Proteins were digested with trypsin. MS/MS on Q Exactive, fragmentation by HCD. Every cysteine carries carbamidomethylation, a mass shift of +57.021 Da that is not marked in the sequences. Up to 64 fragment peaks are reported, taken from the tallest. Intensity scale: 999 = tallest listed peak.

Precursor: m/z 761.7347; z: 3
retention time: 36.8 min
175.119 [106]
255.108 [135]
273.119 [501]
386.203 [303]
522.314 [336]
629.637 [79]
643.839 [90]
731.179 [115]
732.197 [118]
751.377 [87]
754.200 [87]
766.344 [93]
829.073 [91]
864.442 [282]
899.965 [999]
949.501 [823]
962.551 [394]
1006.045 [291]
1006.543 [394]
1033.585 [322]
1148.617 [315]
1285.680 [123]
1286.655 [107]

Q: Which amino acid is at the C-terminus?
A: R, arginine.

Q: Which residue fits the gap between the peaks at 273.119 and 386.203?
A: The residue matching the gap of 113.084 is leucine or isoleucine (L/I), residue mass 113.084.

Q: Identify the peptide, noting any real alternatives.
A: GSQLVASNQLHDAPTK[GG]PHIR - 99%

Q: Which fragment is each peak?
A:
  175.119 y1
  255.108 b3-H2O
  273.119 b3
  386.203 b4
  522.314 y4
  751.377 b15-H2O^2
  864.442 y14^2
  899.965 y15^2
  949.501 y16^2
  962.551 y7
  1006.045 y17^2
  1006.543 y17^2+i
  1033.585 y8
  1148.617 y9
  1285.680 y10

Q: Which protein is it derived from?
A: Sialoadhesin (Siglec1, Q62230), residues 1567 to 1586.